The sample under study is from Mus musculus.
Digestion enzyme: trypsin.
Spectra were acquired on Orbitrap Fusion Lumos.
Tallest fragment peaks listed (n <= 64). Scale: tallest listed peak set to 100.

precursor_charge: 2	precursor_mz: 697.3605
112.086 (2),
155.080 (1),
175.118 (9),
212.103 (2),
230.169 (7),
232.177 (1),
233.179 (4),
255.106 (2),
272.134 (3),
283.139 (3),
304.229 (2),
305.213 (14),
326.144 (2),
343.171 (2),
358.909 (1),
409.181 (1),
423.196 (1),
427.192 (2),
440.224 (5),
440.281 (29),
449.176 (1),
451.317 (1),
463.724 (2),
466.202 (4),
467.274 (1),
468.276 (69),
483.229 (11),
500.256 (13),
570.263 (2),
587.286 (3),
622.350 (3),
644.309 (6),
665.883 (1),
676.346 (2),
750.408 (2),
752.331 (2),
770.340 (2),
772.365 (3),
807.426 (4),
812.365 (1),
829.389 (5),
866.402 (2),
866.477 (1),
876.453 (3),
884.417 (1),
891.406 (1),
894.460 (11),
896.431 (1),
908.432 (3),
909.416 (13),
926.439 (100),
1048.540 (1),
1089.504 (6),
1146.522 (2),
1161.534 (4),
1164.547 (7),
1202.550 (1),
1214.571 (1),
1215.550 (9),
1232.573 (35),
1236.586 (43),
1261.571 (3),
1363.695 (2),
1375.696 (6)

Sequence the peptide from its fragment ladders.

A precursor at m/z 697.3605 with charge 2+ means a neutral mass of 1392.706 Da.

Series: y; read from: C-terminus; start: water plus a proton (19.018):
y1 175.118: +156.100 = R
y(n) 500.256: +325.138 = a stretch that the mass alone does not identify
y(n) 587.286: +87.030 = S
y(n) 644.309: +57.023 = G
y(n) 772.365: +128.056 = Q
y(n) 829.389: +57.024 = G
y(n) 926.439: +97.050 = P
Whole peptide (MH+) minus the last y ion: 467.27 = Y with the terminal +304.21

b ladder, starting at 1.007 for a proton, read from the N-terminus:
b1 468.276: +467.269 = Y with the terminal +304.21
b3 622.350: +154.074 = a gap that fits G + P (order open)
b4 750.408: +128.058 = Q
b5 807.426: +57.018 = G
b6 894.460: +87.034 = S
b8 1048.540: +154.080 = a gap that fits G + P (order open)
From the last b ion to the whole peptide (MH+ - H2O): 327.16 = a stretch that the mass alone does not identify

Across the two ladders, b 1048.540 to the complement of y 175.118: 171.06 = a gap that fits G + N (order open)

Together the steps give [TMTpro]-YPGQGS{154.080}{171.06}R, with each open stretch written as its mass.

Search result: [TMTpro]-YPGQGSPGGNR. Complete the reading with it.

Gap 154.080 -> PG (154.074)
Gap 171.06 -> GN (171.064)
Its calculated mass is 1392.707 Da, and the precursor gives 1392.706.

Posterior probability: 99%
Fragment assignments:
mz,ion
926.439,y(10)
468.276,b(1)
440.281,a(1)
305.213,intact tag
909.416,y(10)-NH3
500.256,y(5)
483.229,y(5)-NH3
894.460,b(6)
175.118,y(1)
644.309,y(7)
829.389,y(9)
807.426,b(5)
622.350,b(3)
908.432,y(10)-H2O
272.134,y(2)-NH3
587.286,y(6)
283.139,int(PGQ)
876.453,b(6)-H2O
772.365,y(8)
750.408,b(4)
463.724,y(10)++
427.192,int(PGQGS)
326.144,int(PGGN)
570.263,y(6)-NH3
212.103,int(PGG)
112.086,immonium R-NH3
1048.540,b(8)
155.080,int(PG)
812.365,y(9)-NH3